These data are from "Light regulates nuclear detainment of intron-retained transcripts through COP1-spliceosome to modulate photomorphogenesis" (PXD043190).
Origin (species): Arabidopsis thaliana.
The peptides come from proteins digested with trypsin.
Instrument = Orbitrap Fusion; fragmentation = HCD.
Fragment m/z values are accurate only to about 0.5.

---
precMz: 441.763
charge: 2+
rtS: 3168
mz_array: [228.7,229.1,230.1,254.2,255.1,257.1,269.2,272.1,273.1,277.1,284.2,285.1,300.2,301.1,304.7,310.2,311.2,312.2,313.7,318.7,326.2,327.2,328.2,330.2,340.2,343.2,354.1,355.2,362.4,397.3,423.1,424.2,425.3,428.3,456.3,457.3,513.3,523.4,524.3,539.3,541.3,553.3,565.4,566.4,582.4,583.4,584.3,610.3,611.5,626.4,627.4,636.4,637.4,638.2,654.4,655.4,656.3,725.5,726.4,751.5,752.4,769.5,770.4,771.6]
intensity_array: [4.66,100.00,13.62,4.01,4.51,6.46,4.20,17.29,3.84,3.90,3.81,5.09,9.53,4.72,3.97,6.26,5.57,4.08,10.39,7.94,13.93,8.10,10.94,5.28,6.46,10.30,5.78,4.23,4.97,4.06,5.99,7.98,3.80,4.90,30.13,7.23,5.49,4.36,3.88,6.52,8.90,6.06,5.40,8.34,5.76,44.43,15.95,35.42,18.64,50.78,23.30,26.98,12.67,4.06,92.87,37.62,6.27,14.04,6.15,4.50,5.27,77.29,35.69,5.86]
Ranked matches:
1. LWRPTPL | 99%
Cleavages seen: 5 of 6 | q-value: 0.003 | Stretches of unproven order: P6-L7
Assigned peaks:
229.1: y2
654.4: b5
769.5: y6
583.4: y5
655.4: b5 13C
770.4: y6 13C
456.3: b3
636.4: b5-H2O
272.1: a2
584.3: y5 13C
300.2: b2
566.4: y5-NH3
457.3: b3 13C
553.3: b4
565.4: y5-H2O
330.2: y3
752.4: y6-NH3
428.3: a3